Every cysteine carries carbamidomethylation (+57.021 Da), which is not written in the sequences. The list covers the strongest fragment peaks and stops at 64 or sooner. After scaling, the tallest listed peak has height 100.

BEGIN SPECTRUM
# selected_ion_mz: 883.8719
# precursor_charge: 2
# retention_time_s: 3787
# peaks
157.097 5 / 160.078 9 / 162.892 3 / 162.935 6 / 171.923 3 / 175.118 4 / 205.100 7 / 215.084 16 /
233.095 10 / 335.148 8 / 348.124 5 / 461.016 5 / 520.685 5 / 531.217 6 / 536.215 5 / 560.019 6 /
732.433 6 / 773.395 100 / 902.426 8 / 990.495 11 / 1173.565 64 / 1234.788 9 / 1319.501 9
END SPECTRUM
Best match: MTMDDPSSEPELVCR
Chance of being right: 0.90
Modifications: only the fixed ones
Calculated mass: 1765.7321 Da
Observed mass: 1765.729 Da
Ions assigned: 175.118 (y1) | 205.100 (a2) | 215.084 (b2-18) | 233.095 (b2) | 335.148 (y2) | 348.124 (TMD internal) | 773.395 (y6)

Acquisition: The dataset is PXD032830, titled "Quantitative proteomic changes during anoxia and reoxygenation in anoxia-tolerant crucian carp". The study asks how the proteome of the anoxia-tolerant crucian carp responds to anoxia and reoxygenation. Brain, heart and liver from fish kept in normoxia, five days of anoxia, or five days of anoxia plus one day of reoxygenation (six fish per group) were analysed by label-free proteomics. Sample details: organism: Carassius carassius. Proteins were subjected to digestion with trypsin. The instrument was Q Exactive.